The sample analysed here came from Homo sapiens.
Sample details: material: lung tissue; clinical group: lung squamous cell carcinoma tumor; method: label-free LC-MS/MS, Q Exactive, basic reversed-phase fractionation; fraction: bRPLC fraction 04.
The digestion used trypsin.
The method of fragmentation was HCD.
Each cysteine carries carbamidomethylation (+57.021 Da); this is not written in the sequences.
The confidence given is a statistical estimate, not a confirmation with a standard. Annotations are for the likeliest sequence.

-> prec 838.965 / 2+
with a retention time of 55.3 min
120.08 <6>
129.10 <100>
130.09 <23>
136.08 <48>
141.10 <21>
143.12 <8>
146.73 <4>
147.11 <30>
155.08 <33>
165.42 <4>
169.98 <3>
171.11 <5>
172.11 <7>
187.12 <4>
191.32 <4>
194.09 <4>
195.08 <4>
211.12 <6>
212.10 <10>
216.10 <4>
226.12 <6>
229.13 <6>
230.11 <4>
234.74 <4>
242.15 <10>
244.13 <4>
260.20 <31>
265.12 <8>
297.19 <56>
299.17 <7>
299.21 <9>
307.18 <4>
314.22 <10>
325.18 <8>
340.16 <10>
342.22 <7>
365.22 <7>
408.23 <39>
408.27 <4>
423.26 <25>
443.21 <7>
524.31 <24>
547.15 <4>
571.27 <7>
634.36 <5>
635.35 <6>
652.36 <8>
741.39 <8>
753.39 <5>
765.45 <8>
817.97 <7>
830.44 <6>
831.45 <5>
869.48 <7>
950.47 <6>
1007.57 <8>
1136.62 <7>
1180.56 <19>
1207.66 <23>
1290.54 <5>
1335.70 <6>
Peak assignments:
129.10	y1-H2O
136.08	immonium Y
260.20	y2
147.11	y1
423.26	y3
524.31	y4
130.09	y1-NH3
1207.66	y10
314.22	a3
242.15	int. IQ
212.10	b2-NH3
325.18	b3-NH3
652.36	y5
1007.57	y8
765.45	y6
143.12	int. GI-CO
265.12	int. TY
1136.62	y9
443.21	int. AEEI
299.17	int. GIQ
172.11	b1
342.22	b3
1335.70	y11
229.13	b2
635.35	y5-NH3
211.12	b2-H2O
830.44	precursor-NH3++
634.36	y5-H2O
171.11	int. GI
230.11	int. QT
Interpretation: (carb)-KGIQAEEILQTYLK
Estimated confidence: 99%
Lower-ranked matches: none close
Explained intensity: 60%; Measured neutral mass: 1675.915 Da; Order not fixed by the main ion series: E7-I8